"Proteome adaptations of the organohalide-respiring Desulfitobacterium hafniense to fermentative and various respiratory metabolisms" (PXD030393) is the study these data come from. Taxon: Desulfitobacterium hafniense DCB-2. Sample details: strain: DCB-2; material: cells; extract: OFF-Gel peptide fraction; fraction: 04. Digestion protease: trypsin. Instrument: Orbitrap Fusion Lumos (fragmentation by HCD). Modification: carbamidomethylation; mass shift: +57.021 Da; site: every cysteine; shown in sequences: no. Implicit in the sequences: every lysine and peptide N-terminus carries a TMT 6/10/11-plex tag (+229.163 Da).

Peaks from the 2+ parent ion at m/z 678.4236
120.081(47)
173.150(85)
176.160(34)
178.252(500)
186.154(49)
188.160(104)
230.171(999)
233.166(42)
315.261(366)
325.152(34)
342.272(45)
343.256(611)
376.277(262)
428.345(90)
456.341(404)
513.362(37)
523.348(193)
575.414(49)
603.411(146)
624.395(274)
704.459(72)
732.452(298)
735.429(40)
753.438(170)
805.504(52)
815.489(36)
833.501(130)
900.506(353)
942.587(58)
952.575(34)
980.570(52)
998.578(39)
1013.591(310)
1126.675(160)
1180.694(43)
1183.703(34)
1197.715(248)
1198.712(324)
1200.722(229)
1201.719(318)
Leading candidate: LLFETFK (firm, 99%)
Chemical formula: C61[13C]8H108N10[15N]2O15
Monoisotopic mass: 1354.8266 Da
Explained intensity: 68%
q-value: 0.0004
Taxon: Desulfitobacterium hafniense
Order taken from the database: none
Fragment matches: 120.081: immonium F, 230.171: intact tag, 315.261: a1+, 343.256: b1+, 376.277: y1+, 428.345: a2+, 456.341: b2+, 523.348: y2+, 575.414: a3+, 603.411: b3+, 624.395: y3+, 704.459: a4+, 732.452: b4+, 735.429: y4-H2O+, 753.438: y4+, 805.504: a5+, 815.489: b5-H2O+, 833.501: b5+, 900.506: y5+, 952.575: a6+, 980.570: b6+, 1013.591: y6+